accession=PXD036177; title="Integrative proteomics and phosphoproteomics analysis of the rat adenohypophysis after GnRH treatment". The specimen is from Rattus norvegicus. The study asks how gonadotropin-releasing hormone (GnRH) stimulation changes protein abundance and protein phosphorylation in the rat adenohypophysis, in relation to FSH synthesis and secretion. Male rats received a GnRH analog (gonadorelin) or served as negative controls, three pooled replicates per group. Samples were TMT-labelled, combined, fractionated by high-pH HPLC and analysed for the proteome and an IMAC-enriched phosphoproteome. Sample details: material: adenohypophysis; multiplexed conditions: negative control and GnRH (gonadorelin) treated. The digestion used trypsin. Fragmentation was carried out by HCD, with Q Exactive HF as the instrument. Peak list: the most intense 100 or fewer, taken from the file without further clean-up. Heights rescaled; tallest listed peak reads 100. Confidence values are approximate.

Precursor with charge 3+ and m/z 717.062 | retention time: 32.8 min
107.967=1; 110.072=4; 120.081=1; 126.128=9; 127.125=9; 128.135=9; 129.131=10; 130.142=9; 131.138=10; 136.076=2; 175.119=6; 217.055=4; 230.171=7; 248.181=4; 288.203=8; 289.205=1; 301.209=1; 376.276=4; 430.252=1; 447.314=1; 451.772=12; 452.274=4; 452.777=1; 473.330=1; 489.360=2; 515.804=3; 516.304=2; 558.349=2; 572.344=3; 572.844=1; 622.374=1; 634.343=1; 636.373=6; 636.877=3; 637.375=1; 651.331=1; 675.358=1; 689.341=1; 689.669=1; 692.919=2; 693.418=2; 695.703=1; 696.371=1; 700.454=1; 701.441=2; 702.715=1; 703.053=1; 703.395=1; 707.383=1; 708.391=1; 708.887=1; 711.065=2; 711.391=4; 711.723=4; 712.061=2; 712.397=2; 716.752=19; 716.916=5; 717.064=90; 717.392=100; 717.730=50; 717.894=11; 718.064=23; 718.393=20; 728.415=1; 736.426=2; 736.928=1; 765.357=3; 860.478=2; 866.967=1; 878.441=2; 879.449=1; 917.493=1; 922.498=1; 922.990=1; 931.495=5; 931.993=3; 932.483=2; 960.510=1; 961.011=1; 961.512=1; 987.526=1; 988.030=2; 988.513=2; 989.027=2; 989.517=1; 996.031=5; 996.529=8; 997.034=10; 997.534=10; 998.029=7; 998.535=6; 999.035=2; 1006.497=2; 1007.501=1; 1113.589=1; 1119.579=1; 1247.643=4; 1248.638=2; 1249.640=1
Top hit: [TMT6plex]-AEK[TMT6plex]DQLQLSC[Carbamidomethyl]TELR (99%)
Molecular formula: C85[13C]8H159N23[15N]2O30S | Calculated monoisotopic mass: 2148.1614 Da | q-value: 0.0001 | Taxon: Rattus norvegicus | Precursor neutral mass: 2148.164 Da
Peak assignments:
| m/z | ion |
|---|---|
| 717.064 | parent+++ |
| 451.772 | b4++ |
| 131.138 | reporter |
| 129.131 | reporter |
| 130.142 | reporter |
| 126.128 | reporter |
| 127.125 | reporter |
| 128.135 | reporter |
| 288.203 | y2 |
| 230.171 | cleaved tag |
| 175.119 | y1 |
| 636.373 | b7++ |
| 931.495 | b12++ |
| 452.274 | b4++ 13C |
| 711.723 | parent-NH3+++ 13C |
| 711.391 | parent-NH3+++ |
| 1247.643 | y10 |
| 515.804 | b5++ |
| 931.993 | b12++ 13C |
| 572.344 | b6++ |
| 765.357 | y6 |
| 636.877 | b7++ 13C |
| 711.065 | parent-H2O+++ |
| 692.919 | b8++ |
| 878.441 | y7 |
| 1248.638 | y10 13C |
| 712.061 | parent-NH3+++ 13C2 |
| 736.426 | b9++ |
| 988.030 | b13++ |
| 1006.497 | y8 |
| 693.418 | b8++ 13C |
| 516.304 | b5++ 13C |
| 860.478 | y12++ |
| 712.397 | parent-NH3+++ 13C3 |
| 572.844 | b6++ 13C |
| 289.205 | y2 13C |
| 637.375 | b7++ 13C2 |
| 866.967 | b11++ |
| 1007.501 | y8 13C |
| 879.449 | y7 13C |
| 430.252 | b2 |
| 1119.579 | y9 |
| 736.928 | b9++ 13C |
| 922.498 | b12-H2O++ |
| 1249.640 | y10 13C2 |
| 452.777 | b4++ 13C2 |
| 301.209 | b1 |